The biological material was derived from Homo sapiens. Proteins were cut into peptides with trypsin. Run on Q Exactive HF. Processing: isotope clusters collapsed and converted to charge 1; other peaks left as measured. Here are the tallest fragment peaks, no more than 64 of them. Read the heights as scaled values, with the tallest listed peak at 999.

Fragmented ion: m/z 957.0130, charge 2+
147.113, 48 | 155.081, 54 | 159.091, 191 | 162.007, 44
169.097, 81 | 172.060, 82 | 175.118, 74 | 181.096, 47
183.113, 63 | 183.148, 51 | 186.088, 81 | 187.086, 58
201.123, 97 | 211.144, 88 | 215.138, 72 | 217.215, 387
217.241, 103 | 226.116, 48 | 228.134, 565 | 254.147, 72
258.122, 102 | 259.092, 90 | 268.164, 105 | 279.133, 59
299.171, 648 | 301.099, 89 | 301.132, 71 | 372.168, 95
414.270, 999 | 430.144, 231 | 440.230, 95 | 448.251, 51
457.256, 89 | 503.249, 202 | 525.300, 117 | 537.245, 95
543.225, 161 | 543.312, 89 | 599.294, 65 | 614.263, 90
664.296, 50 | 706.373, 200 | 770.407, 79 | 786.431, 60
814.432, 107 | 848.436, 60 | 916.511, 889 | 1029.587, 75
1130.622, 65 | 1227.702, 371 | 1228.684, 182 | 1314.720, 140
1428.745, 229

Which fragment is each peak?
147.113 y1, 414.270 y4, 543.312 y5, 706.373 y6, 916.511 y8, 1029.587 y9, 1227.702 y11, 1314.720 y12, 228.134 b2, 299.171 b3, 599.294 b5, 525.300 y5-H2O, 155.081 internal PG, 183.148 internal LP-CO, 186.088 internal NA, 211.144 internal LP, 215.138 internal TL, 258.122 internal AW, 268.164 internal PGL, 372.168 internal NAW, 503.249 internal PIYE, 159.091 W immonium

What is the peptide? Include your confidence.
INAWNSPTLPIYEPGLK
Conf.: 0.99

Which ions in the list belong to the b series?
b2, b3 and b5.

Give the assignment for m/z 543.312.
The signal at m/z 543.312 corresponds to y5, namely the last 5 residues (EPGLK), charge 1+.